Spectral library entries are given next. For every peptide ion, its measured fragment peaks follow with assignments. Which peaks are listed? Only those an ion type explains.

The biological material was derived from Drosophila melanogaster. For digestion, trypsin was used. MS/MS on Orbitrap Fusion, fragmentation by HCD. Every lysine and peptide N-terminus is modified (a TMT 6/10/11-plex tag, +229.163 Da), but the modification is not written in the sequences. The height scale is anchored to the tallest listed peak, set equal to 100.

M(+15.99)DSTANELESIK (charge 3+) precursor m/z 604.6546
186.087 = 4 internal AN
215.139 = 5 internal EL-CO
216.098 = 3 internal NE-CO
226.082 = 8 internal NE-H2O
230.170 = 30 tag ion
243.134 = 4 internal EL
244.093 = 9 internal NE
315.129 = 2 internal ANE
359.249 = 2 y1-NH3
376.275 = 100 y1
377.205 = 3 b1
428.234 = 7 b2-CH4SO
489.359 = 25 y2
492.232 = 9 b2
515.266 = 3 b3-CH4SO
558.380 = 2 y3-H2O
561.254 = 2 b3-H2O
576.391 = 55 y3
579.264 = 8 b3
616.313 = 9 b4-CH4SO
652.318 = 3 a4
662.301 = 11 b4-H2O
680.312 = 23 b4
687.351 = 11 b5-CH4SO
687.423 = 13 y4-H2O
705.434 = 41 y4
723.354 = 3 a5
733.339 = 4 b5-H2O
751.349 = 30 b5
801.394 = 17 b6-CH4SO
818.518 = 9 y5
837.398 = 2 a6
865.392 = 24 b6
930.436 = 21 b7-CH4SO
966.440 = 5 a7
977.408 = 2 b7-NH3
994.434 = 28 b7
1043.521 = 2 b8-CH4SO
Conf.: 0.99

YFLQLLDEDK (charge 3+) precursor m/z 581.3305
120.081 = 2 Imm-F
199.180 = 4 internal LL-CO
201.123 = 3 internal LD-CO
214.155 = 1 internal LQ-CO
217.082 = 4 internal DE-CO
227.175 = 2 internal LL
229.118 = 4 internal LD
230.170 = 26 tag ion
242.150 = 2 internal LQ
245.076 = 3 internal DE
342.202 = 2 internal LLD
365.238 = 4 a1
376.275 = 46 y1
393.233 = 21 b1
473.291 = 1 y2-H2O
491.302 = 33 y2
512.306 = 8 a2
540.301 = 71 b2
602.334 = 9 y3-H2O
620.344 = 31 y3
625.390 = 8 a3
653.385 = 65 b3
717.361 = 5 y4-H2O
735.371 = 64 y4
753.449 = 15 a4
781.444 = 100 b4
830.445 = 2 y5-H2O
848.456 = 16 y5
866.533 = 4 a5
877.501 = 3 b5-NH3
894.528 = 23 b5
961.539 = 4 y6
Conf.: 0.99

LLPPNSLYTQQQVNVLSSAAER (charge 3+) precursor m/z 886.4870
136.076 = 18 Imm-Y
158.092 = 2 y1-NH3
175.119 = 19 y1
186.123 = 3 internal VN-CO
212.103 = 4 internal PN
214.118 = 7 internal VN
230.113 = 12 internal TQ
230.170 = 20 tag ion
237.123 = 3 internal YT-CO
247.107 = 3 internal YT-H2O
257.124 = 10 internal QQ
265.118 = 5 internal YT
281.124 = 3 internal PNS-H2O
287.134 = 3 y2-NH3
299.135 = 3 internal PNS
304.161 = 5 y2
309.155 = 7 internal PPN
313.186 = 2 internal VNV
315.259 = 9 a1
342.176 = 2 internal QVN
343.254 = 33 b1
358.171 = 9 y3-NH3
375.198 = 8 y3
385.182 = 2 internal QQQ
396.187 = 10 internal PPNS
428.342 = 7 a2
446.235 = 6 y4
456.337 = 100 b2
486.230 = 2 internal TQQQ
509.271 = 7 internal PPNSL
533.267 = 11 y5
553.390 = 9 b3
620.299 = 26 y6
672.334 = 6 internal PPNSLY
715.371 = 2 y13 2+
733.383 = 32 y7
764.486 = 14 b5
823.524 = 4 a6
832.451 = 12 y8
833.508 = 21 b6-H2O
851.518 = 33 b6
928.484 = 2 y9-H2O
929.468 = 3 y9-NH3
936.607 = 6 a7
946.494 = 43 y9
946.590 = 4 b7-H2O
947.578 = 3 b7-NH3
964.601 = 26 b7
1045.562 = 30 y10
1099.671 = 3 a8
1127.664 = 13 b8
1155.610 = 3 y11-H2O
1156.597 = 6 y11-NH3
1173.620 = 20 y11
1228.712 = 4 b9
1284.654 = 7 y12-NH3
1301.678 = 12 y12
1412.713 = 4 y13-NH3
1429.738 = 5 y13
1430.740 = 5 y13 13C
1530.787 = 5 y14
1531.787 = 7 y14 13C
Conf.: 0.99

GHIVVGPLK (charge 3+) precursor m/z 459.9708
155.081 = 5 internal GP
183.149 = 4 internal PL-CO
211.144 = 1 internal PL
212.629 = 8 b2 2+
230.170 = 20 tag ion
269.171 = 11 b3 2+
287.191 = 7 b1
293.710 = 7 y3 2+
318.705 = 4 b4 2+
376.275 = 47 y1
396.255 = 15 a2
424.250 = 100 b2
489.359 = 37 y2
509.339 = 11 a3
537.334 = 40 b3
586.412 = 17 y3
608.408 = 3 a4
636.402 = 12 b4
643.433 = 34 y4
735.471 = 2 b5
742.502 = 12 y5
792.492 = 1 b6
Conf.: 0.99

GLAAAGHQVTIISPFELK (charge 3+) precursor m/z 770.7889
120.081 = 3 Imm-F
157.097 = 2 internal SP-CO
167.093 = 5 internal GH-CO
183.113 = 2 internal VT-H2O
185.092 = 2 internal SP
187.144 = 2 internal TI-CO
195.088 = 3 internal GH
200.139 = 3 internal QV-CO
201.123 = 2 internal VT
215.139 = 2 internal TI
217.133 = 5 internal PF-CO
228.134 = 3 internal QV
230.170 = 23 tag ion
245.128 = 4 internal PF
266.125 = 7 internal HQ
287.191 = 3 b1
311.171 = 7 internal QVT-H2O
323.146 = 3 internal GHQ
329.182 = 2 internal QVT
332.160 = 2 internal SPF
372.281 = 3 a2
374.171 = 7 internal PFE
376.275 = 37 y1
400.275 = 7 b2
404.237 = 39 b7 2+
443.317 = 2 a3
459.261 = 6 b8-H2O 2+
461.203 = 4 internal SPFE
468.266 = 100 b8 2+
471.312 = 14 b3
487.255 = 2 internal PFEL
489.360 = 29 y2
508.796 = 2 b9-H2O 2+
514.355 = 3 a4
517.801 = 26 b9 2+
542.350 = 23 b4
559.319 = 64 b10-H2O 2+
568.324 = 13 b10 2+
585.392 = 3 a5
600.392 = 3 y3-H2O
613.387 = 27 b5
615.861 = 3 b11-H2O 2+
616.363 = 3 b11-H2O 2+ 13C
618.402 = 19 y3
624.866 = 2 b11 2+
625.368 = 3 b11 2+ 13C
642.413 = 2 a6
670.409 = 94 b6
765.471 = 11 y4
779.473 = 14 a7
807.468 = 28 b7
862.524 = 52 y5
931.546 = 3 y6-H2O
935.527 = 5 b8
949.556 = 38 y6
1034.596 = 2 b9
1062.640 = 16 y7
1175.724 = 4 y8
1176.727 = 4 y8 13C
1276.771 = 5 y9
1277.775 = 7 y9 13C
Conf.: 0.99

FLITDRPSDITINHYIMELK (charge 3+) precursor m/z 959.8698
120.081 = 27 Imm-F
136.076 = 5 Imm-Y
157.097 = 5 internal PS-CO
167.081 = 9 internal PS-H2O
185.092 = 9 internal PS
217.082 = 5 internal TD
230.170 = 100 tag ion
252.109 = 7 internal NH
273.134 = 5 internal HY-CO
300.119 = 5 internal PSD
301.129 = 6 internal HY
349.243 = 10 a1
376.275 = 60 y1
377.238 = 22 b1
415.172 = 8 internal NHY
488.294 = 5 b6 2+
489.359 = 35 y2
490.322 = 18 b2
528.256 = 4 internal INHY
603.406 = 16 b3
618.401 = 26 y3
637.850 = 27 b9 2+
704.453 = 5 b4
744.916 = 10 b11 2+
745.419 = 11 b11 2+ 13C
749.442 = 42 y4
801.459 = 7 b12 2+
819.480 = 17 b5
858.479 = 28 b13 2+
858.981 = 45 b13 2+ 13C
862.526 = 39 y5
918.492 = 7 b14-NH3 2+
918.997 = 11 b14-NH3 2+ 13C
927.009 = 22 b14 2+
927.510 = 37 b14 2+ 13C
1008.542 = 5 b15 2+
1025.589 = 28 y6
1030.062 = 5 y15 2+
1030.566 = 8 y15 2+ 13C
1162.650 = 6 y7
1274.691 = 16 b9
1715.943 = 8 b13
1716.954 = 11 b13 13C
Conf.: 0.99